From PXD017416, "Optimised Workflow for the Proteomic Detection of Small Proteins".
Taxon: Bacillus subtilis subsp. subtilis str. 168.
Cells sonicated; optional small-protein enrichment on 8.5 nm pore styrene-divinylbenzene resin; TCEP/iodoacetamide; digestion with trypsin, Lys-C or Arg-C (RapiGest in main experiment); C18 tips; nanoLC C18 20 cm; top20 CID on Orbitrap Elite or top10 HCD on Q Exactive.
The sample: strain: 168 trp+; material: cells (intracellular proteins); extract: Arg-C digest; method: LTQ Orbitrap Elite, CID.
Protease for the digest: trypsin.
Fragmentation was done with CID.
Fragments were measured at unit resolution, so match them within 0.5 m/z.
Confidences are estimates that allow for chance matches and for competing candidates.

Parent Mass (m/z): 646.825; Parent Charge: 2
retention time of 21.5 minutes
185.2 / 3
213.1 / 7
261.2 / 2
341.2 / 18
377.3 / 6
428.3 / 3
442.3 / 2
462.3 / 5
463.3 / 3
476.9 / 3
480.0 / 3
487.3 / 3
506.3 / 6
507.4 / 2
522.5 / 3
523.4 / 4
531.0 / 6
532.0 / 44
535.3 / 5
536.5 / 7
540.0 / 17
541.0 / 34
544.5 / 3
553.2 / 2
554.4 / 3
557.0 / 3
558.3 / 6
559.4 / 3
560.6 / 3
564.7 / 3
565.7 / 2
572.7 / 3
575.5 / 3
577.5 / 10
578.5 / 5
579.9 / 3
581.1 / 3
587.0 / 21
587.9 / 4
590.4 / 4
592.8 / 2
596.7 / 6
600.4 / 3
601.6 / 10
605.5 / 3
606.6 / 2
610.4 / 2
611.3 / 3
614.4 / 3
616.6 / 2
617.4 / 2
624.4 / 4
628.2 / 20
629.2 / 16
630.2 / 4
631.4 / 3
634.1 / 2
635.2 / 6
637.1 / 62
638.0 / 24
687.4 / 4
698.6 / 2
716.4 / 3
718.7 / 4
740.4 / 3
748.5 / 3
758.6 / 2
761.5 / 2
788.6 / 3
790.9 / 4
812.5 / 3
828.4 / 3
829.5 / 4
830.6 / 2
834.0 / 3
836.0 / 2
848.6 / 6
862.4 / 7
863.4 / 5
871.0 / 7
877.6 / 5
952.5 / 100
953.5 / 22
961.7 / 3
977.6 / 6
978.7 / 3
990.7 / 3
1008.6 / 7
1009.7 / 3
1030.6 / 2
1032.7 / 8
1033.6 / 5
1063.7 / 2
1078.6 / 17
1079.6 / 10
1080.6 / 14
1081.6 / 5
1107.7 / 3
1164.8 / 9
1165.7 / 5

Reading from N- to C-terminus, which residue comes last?
R, that is, arginine.

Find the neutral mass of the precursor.
Result 1291.635 Da; calc: (m/z − 1.00728) × 2.

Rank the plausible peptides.
IVQPDYAETTR
Certainty: near certain

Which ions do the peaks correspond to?
952.5  y8
532.0  y9-H2O²⁺
541.0  y9²⁺
953.5  y8 iso1
341.2  b3
1080.6  y9
577.5  y5
377.3  y3
506.3  y4
535.3  b5-H2O
1081.6  y9 iso1
716.4  b6
185.2  a2
740.4  y6
507.4  y4 iso1

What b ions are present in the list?
b3 and b6.

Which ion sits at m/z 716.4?
Peak at m/z 716.4, assigned b6: the first 6 residues (IVQPDY), charge 1+.

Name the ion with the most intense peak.
m/z 952.5 is assigned as y8, that is, the last 8 residues (PDYAETTR), charge 1+.